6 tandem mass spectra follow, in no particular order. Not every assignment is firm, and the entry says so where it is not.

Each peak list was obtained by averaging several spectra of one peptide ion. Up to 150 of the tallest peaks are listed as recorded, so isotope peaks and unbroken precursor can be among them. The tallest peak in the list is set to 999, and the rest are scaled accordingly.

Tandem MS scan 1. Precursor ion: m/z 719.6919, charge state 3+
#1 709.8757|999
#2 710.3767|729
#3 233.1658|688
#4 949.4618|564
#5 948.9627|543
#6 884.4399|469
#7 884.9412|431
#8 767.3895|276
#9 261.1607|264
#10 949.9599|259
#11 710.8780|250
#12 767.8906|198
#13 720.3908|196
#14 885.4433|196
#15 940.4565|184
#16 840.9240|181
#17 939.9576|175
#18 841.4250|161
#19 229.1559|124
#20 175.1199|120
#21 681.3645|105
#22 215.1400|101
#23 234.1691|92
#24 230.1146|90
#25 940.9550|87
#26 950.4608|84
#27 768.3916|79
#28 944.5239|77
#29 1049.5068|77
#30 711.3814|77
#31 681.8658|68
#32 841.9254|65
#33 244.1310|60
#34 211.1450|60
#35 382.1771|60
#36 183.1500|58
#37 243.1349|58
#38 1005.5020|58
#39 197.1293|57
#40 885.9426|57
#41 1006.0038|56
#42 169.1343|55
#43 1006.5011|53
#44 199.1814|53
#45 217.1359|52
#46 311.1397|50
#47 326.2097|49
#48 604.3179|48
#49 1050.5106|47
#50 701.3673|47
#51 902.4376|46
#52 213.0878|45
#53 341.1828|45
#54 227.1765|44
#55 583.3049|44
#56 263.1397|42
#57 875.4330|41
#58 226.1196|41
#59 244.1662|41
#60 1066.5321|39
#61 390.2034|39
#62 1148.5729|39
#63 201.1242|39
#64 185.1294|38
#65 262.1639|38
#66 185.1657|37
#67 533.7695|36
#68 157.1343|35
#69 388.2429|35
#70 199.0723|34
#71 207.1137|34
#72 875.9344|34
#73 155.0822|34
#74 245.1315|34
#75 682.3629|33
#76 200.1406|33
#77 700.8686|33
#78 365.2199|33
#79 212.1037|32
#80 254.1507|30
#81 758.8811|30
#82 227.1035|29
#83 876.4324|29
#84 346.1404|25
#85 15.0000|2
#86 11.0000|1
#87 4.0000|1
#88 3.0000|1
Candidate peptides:
#1 FLESFDGPVVFSVESEGRR 0.99
Mods: none
Chemical formula: C97H145N25O31
Matched intensity: 84%
Order taken from the database: P8-V9, F11-E14, S15-E16, G17-R18
Ion assignments: 175.12 (y1+) | 388.24 (y3+) | 604.32 (y5+) | 1066.53 (y9+) | 533.77 (y9++) | 583.30 (y10++) | 681.36 (y12++) | 709.88 (y13++) | 767.39 (y14++) | 840.92 (y15++) | 884.44 (y16++) | 948.96 (y17++) | 1005.50 (y18++) | 261.16 (b2+) | 390.20 (b3+) | 902.44 (y8-NH3+) | 1049.51 (y9-NH3+) | 1148.57 (y10-NH3+) | 700.87 (y13-H2O++) | 701.37 (y13-NH3++) | 758.88 (y14-NH3++) | 875.43 (y16-H2O++) | 939.96 (y17-H2O++) | 233.17 (a2+) | 155.08 (internal GP) | 169.13 (internal PV-CO) | 197.13 (internal PV) | 215.14 (internal LE-CO) | 243.13 (internal LE) | 254.15 (internal GPV) | 234.17 (a2+ M+1) | 262.16 (b2+ M+1) | 681.87 (y12++ M+1) | 682.36 (y12++ M+2) | 710.38 (y13++ M+1) | 710.88 (y13++ M+2) | 711.38 (y13++ M+3) | 767.89 (y14++ M+1) | 768.39 (y14++ M+2) | 841.43 (y15++ M+1) | 841.93 (y15++ M+2) | 875.93 (y16-H2O++ M+1) | 876.43 (y16-H2O++ M+2) | 884.94 (y16++ M+1) | 885.44 (y16++ M+2) | 885.94 (y16++ M+3) | 940.46 (y17-H2O++ M+1) | 940.96 (y17-H2O++ M+2) | 949.46 (y17++ M+1) | 949.96 (y17++ M+2) | 950.46 (y17++ M+3) | 1006.00 (y18++ M+1) | 1006.50 (y18++ M+2) | 1050.51 (y9-NH3+ M+1)

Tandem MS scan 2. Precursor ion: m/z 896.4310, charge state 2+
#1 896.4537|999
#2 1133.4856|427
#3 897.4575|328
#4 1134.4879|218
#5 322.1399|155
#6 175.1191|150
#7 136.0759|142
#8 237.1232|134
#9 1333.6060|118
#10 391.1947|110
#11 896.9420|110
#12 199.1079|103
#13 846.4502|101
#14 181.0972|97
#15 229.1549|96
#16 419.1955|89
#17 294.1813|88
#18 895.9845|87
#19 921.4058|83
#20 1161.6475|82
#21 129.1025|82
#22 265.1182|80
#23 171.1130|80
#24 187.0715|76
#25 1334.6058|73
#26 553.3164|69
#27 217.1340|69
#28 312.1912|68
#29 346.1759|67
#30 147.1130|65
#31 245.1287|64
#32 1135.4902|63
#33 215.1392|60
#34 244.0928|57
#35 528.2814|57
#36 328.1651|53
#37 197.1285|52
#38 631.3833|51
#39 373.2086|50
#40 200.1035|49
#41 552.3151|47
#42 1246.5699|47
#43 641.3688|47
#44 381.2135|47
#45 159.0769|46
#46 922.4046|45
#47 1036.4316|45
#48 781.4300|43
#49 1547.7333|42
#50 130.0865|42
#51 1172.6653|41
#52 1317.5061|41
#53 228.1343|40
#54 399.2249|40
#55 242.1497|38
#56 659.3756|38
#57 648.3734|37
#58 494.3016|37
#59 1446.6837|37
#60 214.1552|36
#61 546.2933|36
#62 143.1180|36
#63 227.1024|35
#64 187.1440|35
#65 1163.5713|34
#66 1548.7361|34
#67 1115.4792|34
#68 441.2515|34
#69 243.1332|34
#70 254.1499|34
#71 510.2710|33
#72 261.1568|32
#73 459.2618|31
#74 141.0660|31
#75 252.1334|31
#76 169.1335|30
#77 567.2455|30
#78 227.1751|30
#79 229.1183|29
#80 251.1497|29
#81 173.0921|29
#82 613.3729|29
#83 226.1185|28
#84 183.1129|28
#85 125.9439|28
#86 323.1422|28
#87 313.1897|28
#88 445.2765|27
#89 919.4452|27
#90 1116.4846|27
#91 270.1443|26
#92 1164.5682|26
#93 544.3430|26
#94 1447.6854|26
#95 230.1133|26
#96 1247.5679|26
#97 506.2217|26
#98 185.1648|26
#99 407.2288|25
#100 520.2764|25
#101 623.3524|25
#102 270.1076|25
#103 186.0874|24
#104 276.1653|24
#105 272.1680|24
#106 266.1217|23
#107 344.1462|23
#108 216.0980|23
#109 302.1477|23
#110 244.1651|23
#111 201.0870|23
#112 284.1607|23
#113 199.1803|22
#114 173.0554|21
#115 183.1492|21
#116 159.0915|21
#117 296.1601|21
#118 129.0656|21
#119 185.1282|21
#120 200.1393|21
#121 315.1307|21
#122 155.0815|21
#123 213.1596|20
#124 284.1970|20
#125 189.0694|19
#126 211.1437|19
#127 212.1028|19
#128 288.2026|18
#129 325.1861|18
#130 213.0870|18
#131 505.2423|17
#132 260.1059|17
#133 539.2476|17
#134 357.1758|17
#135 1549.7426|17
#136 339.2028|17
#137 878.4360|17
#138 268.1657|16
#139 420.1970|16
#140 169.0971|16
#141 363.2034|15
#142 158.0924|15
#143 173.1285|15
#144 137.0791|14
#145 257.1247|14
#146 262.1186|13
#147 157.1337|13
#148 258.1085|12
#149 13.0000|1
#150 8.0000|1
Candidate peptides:
#1 FPTLSLPN(deam)TEWNSER 0.70
#2 FPTLSLPNTEWN(deam)SER 0.25
Same sequence; the site is what is uncertain.
Source protein: UDP-4-amino-4-deoxy-L-arabinose--oxoglutarate aminotransferase (arnB, P77690)
Ion assignments (top candidate): 175.12 (y1+) | 391.19 (y3+) | 921.41 (y7+) | 1036.43 (y8+) | 1133.49 (y9+) | 567.25 (y9++) | 1246.57 (y10+) | 1333.61 (y11+) | 1446.68 (y12+) | 1547.73 (y13+) | 245.13 (b2+) | 346.18 (b3+) | 459.26 (b4+) | 546.29 (b5+) | 659.38 (b6+) | 158.09 (y1-NH3+) | 1115.48 (y9-H2O+) | 328.17 (b3-H2O+) | 441.25 (b4-H2O+) | 528.28 (b5-H2O+) | 641.37 (b6-H2O+) | 217.13 (a2+) | 631.38 (a6+) | 294.18 (internal PTL-H2O) | 312.19 (internal PTL) | 399.22 (internal PTLS) | 159.09 (Imm-W) | 313.19 (internal PTL M+1) | 922.40 (y7+ M+1) | 1116.48 (y9-H2O+ M+1) | 1134.49 (y9+ M+1) | 1135.49 (y9+ M+2) | 1247.57 (y10+ M+1) | 1334.61 (y11+ M+1) | 1447.69 (y12+ M+1) | 1548.74 (y13+ M+1) | 1549.74 (y13+ M+2)

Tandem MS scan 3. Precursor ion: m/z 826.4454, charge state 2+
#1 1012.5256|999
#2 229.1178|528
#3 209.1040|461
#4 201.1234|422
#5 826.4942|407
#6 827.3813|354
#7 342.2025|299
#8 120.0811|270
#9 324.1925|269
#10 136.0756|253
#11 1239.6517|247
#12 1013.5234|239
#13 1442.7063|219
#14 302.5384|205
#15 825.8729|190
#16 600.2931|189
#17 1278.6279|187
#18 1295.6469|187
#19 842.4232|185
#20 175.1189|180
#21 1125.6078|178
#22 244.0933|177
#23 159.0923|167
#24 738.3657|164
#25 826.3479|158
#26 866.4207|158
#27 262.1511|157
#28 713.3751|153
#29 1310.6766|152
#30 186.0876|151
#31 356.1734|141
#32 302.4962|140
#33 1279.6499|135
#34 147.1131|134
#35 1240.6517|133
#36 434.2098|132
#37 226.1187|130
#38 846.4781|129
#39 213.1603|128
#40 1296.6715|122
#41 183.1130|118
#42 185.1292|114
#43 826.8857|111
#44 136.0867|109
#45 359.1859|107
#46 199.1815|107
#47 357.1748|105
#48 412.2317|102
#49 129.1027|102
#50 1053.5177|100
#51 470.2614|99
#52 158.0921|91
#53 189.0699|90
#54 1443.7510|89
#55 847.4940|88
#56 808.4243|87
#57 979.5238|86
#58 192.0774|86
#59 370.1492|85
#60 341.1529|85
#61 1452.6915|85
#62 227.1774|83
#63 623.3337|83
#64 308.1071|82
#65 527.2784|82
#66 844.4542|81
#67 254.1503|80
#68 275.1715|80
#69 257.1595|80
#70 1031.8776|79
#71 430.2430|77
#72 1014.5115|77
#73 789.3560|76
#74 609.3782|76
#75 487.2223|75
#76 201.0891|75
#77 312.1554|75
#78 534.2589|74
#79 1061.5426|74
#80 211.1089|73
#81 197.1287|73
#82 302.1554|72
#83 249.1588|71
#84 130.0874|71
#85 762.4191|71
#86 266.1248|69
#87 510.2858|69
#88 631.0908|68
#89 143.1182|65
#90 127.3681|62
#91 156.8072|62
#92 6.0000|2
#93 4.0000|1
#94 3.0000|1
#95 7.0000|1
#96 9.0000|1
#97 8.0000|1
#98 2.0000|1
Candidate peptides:
#1 EVLANIGLELMGHQK 0.99
Mods: none
Chemical formula: C72H122N20O22S
Matched intensity: 37%
Source protein: Aspartate ammonia-lyase (aspA, P0AC38)
Order taken from the database: E1-V2, G7-L8, M11-G12
Ion assignments: 147.11 (y1+) | 275.17 (y2+) | 412.23 (y3+) | 600.29 (y5+) | 713.38 (y6+) | 842.42 (y7+) | 1012.53 (y9+) | 1125.61 (y10+) | 1239.65 (y11+) | 1310.68 (y12+) | 229.12 (b2+) | 342.20 (b3+) | 527.28 (b5+) | 129.10 (y1-H2O+) | 130.09 (y1-NH3+) | 257.16 (y2-H2O+) | 211.11 (b2-H2O+) | 324.19 (b3-H2O+) | 623.33 (b6-NH3+) | 201.12 (a2+) | 302.16 (internal LMG) | 1013.52 (y9+ M+1) | 1014.51 (y9+ M+2) | 1240.65 (y11+ M+1)

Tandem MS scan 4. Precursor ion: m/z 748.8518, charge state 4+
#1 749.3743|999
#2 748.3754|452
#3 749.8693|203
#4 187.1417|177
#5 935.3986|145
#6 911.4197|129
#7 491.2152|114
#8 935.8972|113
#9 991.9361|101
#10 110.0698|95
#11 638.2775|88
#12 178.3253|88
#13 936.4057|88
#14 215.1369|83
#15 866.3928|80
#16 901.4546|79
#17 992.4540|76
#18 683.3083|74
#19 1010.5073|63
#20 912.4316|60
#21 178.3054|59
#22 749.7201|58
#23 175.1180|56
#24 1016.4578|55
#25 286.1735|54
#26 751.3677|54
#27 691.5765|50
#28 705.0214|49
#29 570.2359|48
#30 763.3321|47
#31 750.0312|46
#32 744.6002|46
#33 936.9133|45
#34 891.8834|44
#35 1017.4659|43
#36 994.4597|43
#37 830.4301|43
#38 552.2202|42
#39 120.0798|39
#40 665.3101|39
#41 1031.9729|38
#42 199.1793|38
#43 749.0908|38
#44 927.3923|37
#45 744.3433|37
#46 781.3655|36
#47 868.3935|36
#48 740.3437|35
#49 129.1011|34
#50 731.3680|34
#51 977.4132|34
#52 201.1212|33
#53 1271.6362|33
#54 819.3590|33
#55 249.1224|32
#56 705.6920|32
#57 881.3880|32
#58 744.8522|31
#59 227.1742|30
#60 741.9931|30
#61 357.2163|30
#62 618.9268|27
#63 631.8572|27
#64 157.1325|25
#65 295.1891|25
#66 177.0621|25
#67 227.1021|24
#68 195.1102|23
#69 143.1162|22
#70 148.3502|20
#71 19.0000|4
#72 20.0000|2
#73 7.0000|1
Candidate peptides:
#1 ETHAMLLDVLSEQHEQHQDLFNSN(deam)R 0.65
#2 ETHAMLLDVLSEQHEQHQDLFN(deam)SNR 0.30
Same sequence; the site is what is uncertain.
Source protein: Chromosome partition protein MukB (mukB, P22523)
Ion assignments (top candidate): 175.12 (y1+) | 491.22 (y4+) | 638.28 (y5+) | 751.37 (y6+) | 866.39 (y7+) | 994.46 (y8+) | 763.33 (y12++) | 891.88 (y14++) | 935.40 (y15++) | 991.94 (y16++) | 570.24 (b5+) | 683.31 (b6+) | 911.42 (b8+) | 1010.51 (b9+) | 977.41 (y8-NH3+) | 552.22 (b5-H2O+) | 665.31 (b6-H2O+) | 744.34 (p-H2O++++) | 744.60 (p-NH3++++) | 199.18 (internal LL-CO) | 201.12 (internal LS) | 227.17 (internal LL) | 110.07 (Imm-H) | 120.08 (Imm-F) | 744.85 (p-NH3++++ M+1) | 912.43 (b8+ M+1) | 935.90 (y15++ M+1) | 936.41 (y15++ M+2) | 936.91 (y15++ M+3) | 992.45 (y16++ M+1)

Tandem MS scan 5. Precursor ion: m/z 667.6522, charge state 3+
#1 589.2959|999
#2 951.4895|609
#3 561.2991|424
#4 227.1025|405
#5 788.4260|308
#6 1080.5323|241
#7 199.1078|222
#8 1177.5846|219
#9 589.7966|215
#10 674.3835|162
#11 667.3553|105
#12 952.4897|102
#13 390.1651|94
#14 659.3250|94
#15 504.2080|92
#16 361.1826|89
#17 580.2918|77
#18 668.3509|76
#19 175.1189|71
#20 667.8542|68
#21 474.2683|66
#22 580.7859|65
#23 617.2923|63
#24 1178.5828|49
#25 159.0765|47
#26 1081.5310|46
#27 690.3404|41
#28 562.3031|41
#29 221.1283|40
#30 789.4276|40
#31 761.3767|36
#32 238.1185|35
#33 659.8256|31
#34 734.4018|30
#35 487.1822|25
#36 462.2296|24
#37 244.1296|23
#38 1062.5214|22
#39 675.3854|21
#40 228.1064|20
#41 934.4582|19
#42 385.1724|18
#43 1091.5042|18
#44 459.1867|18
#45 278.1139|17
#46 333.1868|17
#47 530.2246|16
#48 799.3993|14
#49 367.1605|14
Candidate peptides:
#1 GHADERGTPEYNISLGER 0.98
Mods: none
Chemical formula: C83H129N27O31
Matched intensity: 89%
Source protein: Peptidoglycan-associated lipoprotein (pal, P0A912)
Order taken from the database: G1-T8, G16-E17
Ion assignments: 175.12 (y1+) | 361.18 (y3+) | 474.27 (y4+) | 561.30 (y5+) | 674.38 (y6+) | 788.43 (y7+) | 951.49 (y8+) | 1080.53 (y9+) | 1177.58 (y10+) | 589.30 (y10++) | 934.46 (y8-NH3+) | 1062.52 (y9-H2O+) | 580.29 (y10-H2O++) | 580.79 (y10-NH3++) | 659.33 (y12-H2O++) | 159.08 (internal GT) | 199.11 (internal TP) | 227.10 (internal PE) | 278.11 (internal YN) | 385.17 (internal GTPE) | 390.17 (internal PEY) | 504.21 (internal PEYN) | 617.29 (internal PEYNI) | 228.11 (internal PE M+1) | 562.30 (y5+ M+1) | 589.80 (y10++ M+1) | 659.83 (y12-H2O++ M+1) | 675.39 (y6+ M+1) | 789.43 (y7+ M+1) | 952.49 (y8+ M+1) | 1081.53 (y9+ M+1) | 1178.58 (y10+ M+1)

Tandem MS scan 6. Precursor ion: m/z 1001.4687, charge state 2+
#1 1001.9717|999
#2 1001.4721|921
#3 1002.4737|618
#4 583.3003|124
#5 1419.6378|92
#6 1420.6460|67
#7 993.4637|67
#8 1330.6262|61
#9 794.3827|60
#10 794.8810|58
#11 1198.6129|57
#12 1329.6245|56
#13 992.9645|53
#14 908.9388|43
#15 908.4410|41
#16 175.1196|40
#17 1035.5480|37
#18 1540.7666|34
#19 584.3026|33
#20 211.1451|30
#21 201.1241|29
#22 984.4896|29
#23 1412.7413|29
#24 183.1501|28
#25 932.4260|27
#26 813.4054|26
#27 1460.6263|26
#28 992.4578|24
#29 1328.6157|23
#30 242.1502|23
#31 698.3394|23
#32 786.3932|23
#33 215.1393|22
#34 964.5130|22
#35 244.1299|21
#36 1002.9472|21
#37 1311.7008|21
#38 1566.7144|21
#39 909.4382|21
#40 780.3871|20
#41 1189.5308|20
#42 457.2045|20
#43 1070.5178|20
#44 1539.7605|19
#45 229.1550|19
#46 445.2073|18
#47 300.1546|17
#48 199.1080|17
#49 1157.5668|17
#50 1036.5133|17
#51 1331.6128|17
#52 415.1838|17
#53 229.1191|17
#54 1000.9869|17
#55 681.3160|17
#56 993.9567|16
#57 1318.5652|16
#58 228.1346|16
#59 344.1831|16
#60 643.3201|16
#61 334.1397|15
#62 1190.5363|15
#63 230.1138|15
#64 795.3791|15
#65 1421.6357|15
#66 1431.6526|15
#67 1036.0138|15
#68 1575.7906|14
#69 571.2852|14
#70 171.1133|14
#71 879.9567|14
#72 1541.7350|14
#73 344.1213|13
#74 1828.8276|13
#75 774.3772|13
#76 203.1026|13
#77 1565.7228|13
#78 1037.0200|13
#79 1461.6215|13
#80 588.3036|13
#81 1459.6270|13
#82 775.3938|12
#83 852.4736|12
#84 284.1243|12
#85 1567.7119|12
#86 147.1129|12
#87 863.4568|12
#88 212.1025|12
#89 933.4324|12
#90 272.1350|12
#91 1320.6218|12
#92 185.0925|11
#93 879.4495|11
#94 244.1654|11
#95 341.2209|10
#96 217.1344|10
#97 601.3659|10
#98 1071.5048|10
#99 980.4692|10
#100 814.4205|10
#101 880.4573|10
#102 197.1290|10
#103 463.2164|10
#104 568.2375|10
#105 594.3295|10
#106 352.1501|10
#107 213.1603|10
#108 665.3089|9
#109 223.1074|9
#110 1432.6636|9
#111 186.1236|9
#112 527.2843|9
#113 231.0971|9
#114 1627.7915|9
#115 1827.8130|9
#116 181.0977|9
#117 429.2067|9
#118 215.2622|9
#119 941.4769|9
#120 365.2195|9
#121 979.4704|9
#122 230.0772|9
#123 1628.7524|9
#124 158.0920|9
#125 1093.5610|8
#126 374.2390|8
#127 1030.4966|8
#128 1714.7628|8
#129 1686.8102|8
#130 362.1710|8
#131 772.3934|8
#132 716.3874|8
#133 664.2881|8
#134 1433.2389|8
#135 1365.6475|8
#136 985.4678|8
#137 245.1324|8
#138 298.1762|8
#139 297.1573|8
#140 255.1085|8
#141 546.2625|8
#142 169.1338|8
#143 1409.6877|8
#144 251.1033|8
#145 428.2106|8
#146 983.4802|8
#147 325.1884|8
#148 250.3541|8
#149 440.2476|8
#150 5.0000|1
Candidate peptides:
#1 GELDRIEQESFDFFNR 0.99
Mods: none
Chemical formula: C88H128N24O30
Matched intensity: 70%
Source protein: Thymidylate kinase (tmk, P0A720)
Order taken from the database: G1-E2, F14-N15
Ion assignments: 175.12 (y1+) | 583.30 (y4+) | 698.34 (y5+) | 932.43 (y7+) | 1189.53 (y9+) | 1318.57 (y10+) | 1431.65 (y11+) | 794.38 (y12++) | 908.44 (y14++) | 300.15 (b3+) | 415.18 (b4+) | 571.29 (b5+) | 813.41 (b7+) | 941.48 (b8+) | 1070.52 (b9+) | 1157.57 (b10+) | 1419.64 (b12+) | 1566.71 (b13+) | 1827.81 (b15+) | 158.09 (y1-NH3+) | 272.14 (y2-NH3+) | 992.46 (p-H2O++) | 992.96 (p-NH3++) | 1001.47 (p++) | 584.30 (y4+ M+1) | 794.88 (y12++ M+1) | 795.38 (y12++ M+2) | 814.42 (b7+ M+1) | 908.94 (y14++ M+1) | 909.44 (y14++ M+2) | 933.43 (y7+ M+1) | 993.46 (p-NH3++ M+1) | 993.96 (p-NH3++ M+2) | 1001.97 (p++ M+1) | 1002.47 (p++ M+2) | 1071.50 (b9+ M+1) | 1190.54 (y9+ M+1) | 1420.65 (b12+ M+1) | 1421.64 (b12+ M+2) | 1432.66 (y11+ M+1) | 1567.71 (b13+ M+1) | 1828.83 (b15+ M+1)

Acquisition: Sample from Escherichia coli. Fragment ions were generated by HCD.